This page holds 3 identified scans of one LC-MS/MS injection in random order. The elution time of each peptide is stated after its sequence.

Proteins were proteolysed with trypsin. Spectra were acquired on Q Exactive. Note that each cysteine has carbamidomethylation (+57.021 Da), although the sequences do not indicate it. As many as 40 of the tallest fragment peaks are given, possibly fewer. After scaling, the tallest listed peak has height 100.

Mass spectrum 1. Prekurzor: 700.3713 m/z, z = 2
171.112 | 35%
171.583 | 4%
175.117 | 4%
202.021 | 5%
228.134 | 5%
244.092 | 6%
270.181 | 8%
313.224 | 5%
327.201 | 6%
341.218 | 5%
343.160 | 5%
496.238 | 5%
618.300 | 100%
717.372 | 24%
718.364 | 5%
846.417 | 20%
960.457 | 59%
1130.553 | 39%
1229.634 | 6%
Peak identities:
- 618.300: y(6)
- 960.457: y(9)
- 1130.553: y(11)
- 171.112: b(2)
- 717.372: y(7)
- 846.417: y(8)
- 270.181: b(3)
- 1229.634: y(12)
- 327.201: b(4)
- 244.092: int NE
- 341.218: int AVGI
- 343.160: int NEV
- 228.134: int IN
- 175.117: y(1)
ID: VAVGINEVPSGMAR
Match confidence: 0.99
Recorded at 94.7 min

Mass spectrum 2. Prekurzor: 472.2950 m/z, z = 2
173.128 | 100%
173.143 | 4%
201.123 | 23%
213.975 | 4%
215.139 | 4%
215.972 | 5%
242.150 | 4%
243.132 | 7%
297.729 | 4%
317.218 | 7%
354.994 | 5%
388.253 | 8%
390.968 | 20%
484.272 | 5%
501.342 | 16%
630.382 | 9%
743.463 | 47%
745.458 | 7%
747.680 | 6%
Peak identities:
- 173.128: a(2)
- 743.463: y(7)
- 201.123: b(2)
- 501.342: y(5)
- 630.382: y(6)
- 388.253: y(4)
- 243.132: int LE
- 317.218: y(3)
- 215.139: int LE-CO
- 242.150: int LAG
ID: TVLELAGIK
Match confidence: 0.99
Recorded at 120.4 min

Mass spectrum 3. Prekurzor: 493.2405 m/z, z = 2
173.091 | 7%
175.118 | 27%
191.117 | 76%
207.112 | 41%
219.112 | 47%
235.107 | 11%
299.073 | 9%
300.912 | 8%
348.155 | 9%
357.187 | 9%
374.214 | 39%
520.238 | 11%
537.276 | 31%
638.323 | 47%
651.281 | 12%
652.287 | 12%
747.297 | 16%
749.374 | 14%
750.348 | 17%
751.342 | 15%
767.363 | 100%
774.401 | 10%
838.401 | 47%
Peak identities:
- 767.363: y(6)
- 191.117: a(2)
- 638.323: y(5)
- 838.401: y(7)
- 219.112: b(2)
- 207.112: int YA-CO
- 374.214: y(3)
- 537.276: y(4)
- 175.118: y(1)
- 235.107: int YA
- 357.187: y(3)-NH3
- 348.155: b(3)
ID: FAETYAQR
Match confidence: 0.99
Recorded at 36.4 min